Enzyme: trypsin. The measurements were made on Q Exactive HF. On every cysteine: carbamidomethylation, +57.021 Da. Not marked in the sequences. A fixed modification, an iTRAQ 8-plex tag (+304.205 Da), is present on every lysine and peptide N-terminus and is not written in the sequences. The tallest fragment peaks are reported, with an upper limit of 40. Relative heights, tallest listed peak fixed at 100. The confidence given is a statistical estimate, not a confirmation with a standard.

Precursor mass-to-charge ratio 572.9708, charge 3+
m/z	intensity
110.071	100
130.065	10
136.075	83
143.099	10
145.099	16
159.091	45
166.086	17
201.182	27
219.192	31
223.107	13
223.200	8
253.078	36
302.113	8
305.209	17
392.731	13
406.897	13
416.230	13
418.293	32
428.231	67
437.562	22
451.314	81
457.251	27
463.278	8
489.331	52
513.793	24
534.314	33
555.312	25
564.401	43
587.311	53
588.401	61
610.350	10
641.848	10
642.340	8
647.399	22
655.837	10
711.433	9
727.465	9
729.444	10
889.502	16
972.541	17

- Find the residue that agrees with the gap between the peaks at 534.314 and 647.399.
  They sit 113.085 apart, and that matches leucine or isoleucine (L/I) (residue mass 113.084).

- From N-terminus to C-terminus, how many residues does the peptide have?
  Residue count: 13.

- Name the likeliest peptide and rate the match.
  GTAIHELM(+15.99)HAIGF (98%)

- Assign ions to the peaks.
  166.09 → y1
223.11 → y2
463.28 → b2
534.31 → b3
647.40 → b4
392.73 → b5²⁺
457.25 → b6²⁺
513.79 → b7²⁺
587.31 → b8²⁺
655.84 → b9²⁺
110.07 → immonium H
305.21 → tag ion